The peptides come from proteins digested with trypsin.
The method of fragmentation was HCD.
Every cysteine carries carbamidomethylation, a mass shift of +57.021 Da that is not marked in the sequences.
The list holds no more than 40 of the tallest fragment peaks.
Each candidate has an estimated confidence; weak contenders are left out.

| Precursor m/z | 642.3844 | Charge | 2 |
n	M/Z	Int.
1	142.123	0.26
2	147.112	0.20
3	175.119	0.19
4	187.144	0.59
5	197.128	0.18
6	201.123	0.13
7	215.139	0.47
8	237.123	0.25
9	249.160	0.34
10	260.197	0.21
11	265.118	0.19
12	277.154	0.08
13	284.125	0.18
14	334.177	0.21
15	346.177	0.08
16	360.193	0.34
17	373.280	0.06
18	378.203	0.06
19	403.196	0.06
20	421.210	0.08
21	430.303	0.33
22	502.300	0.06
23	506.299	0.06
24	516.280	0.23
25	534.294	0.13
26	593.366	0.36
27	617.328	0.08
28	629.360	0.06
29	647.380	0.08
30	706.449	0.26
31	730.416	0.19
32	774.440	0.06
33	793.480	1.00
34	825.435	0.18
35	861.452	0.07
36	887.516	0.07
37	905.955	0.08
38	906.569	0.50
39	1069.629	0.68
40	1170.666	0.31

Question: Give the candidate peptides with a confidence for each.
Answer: ITYLSLYGLLK
Probability correct: 0.99

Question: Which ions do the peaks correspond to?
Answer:
147.112: y1
187.144: a2
197.128: b2-H2O
201.123: internal-LS
215.139: b2
237.123: internal-TY-CO
249.160: internal-YL-CO
260.197: y2
265.118: internal-TY
277.154: internal-YL
334.177: internal-LYG
360.193: b3-H2O
373.280: y3
378.203: b3
421.210: internal-SLYG
430.303: y4
593.366: y5
706.449: y6
793.480: y7
906.569: y8
1069.629: y9

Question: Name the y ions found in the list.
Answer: y1, y2, y3, y4, y5, y6, y7, y8 and y9.

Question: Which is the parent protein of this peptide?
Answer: Uncharacterized protein (Bd1580, Q6MMP6, Bdellovibrio bacteriovorus), residues 207 to 217.

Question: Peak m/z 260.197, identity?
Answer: Peak m/z 260.197 -> y2: the last 2 residues (LK), charge 1+.

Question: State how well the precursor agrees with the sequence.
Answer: The m/z calculates to 642.3841, so the error is +0.4 ppm.